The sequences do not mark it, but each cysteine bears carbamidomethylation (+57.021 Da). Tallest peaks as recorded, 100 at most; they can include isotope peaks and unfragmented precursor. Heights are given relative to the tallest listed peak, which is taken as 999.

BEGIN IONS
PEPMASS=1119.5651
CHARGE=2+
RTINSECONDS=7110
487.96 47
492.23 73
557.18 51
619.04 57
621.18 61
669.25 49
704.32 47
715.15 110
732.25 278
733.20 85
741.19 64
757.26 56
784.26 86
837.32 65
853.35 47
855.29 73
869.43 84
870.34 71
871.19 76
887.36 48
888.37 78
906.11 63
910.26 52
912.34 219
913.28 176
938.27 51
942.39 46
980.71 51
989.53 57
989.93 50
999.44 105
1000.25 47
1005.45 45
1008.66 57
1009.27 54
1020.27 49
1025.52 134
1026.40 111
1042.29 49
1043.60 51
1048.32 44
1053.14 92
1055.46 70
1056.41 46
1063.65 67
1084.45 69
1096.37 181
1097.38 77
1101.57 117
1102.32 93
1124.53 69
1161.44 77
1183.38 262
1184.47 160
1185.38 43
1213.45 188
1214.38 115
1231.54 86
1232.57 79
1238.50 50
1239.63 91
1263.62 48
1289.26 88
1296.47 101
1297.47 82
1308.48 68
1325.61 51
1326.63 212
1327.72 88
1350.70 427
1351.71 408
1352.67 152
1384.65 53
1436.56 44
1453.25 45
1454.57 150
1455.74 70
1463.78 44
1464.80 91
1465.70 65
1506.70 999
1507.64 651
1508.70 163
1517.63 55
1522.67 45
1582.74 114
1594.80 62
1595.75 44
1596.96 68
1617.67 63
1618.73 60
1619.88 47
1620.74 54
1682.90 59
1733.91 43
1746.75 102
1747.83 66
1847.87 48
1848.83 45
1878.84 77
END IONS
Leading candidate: DSVVAALQQIVDSGAYETIMK (very high, 99%)
Modified residues: none
Elemental formula: C97H160N24O34S
Monoisotopic mass: 2237.1249 Da
Bond coverage: 8 of 20
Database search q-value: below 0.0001
Protein: ABC transporter substrate-binding protein (HLI17_27705, A0A7Y2RA46)
Protein positions: 267-287
Neutral mass: 2237.116 Da
Matched peaks: 492.23 = y4+, 621.18 = y5+, 855.29 = y7+, 999.44 = y9+, 1213.45 = y11+, 1582.74 = y14+, 1025.52 = b10+, 1124.53 = b11+, 1239.63 = b12+, 1617.67 = b16+, 1746.75 = b17+, 1847.87 = b18+, 837.32 = y7-H2O+, 1096.37 = y10-H2O+, 1053.14 = y20-H2O++, 784.26 = y6+ or b8+, 912.34 = y8+ or b9+, 1326.63 = y12+ or b13+, 1454.57 = y13+ or b15+, 1000.25 = y9+ 13C, 1026.40 = b10+ 13C, 1214.38 = y11+ 13C, 1618.73 = b16+ 13C, 1747.83 = b17+ 13C, 1848.83 = b18+ 13C

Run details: The sample is from Rhizobium cf. leguminosarum. Sample details: material: whole cell lysate; treatment: sulfoquinovose. Protein digestion was performed with trypsin. Instrument = LTQ Orbitrap Elite; fragmentation = CID. The fragment scans are low resolution (about ±0.5 m/z).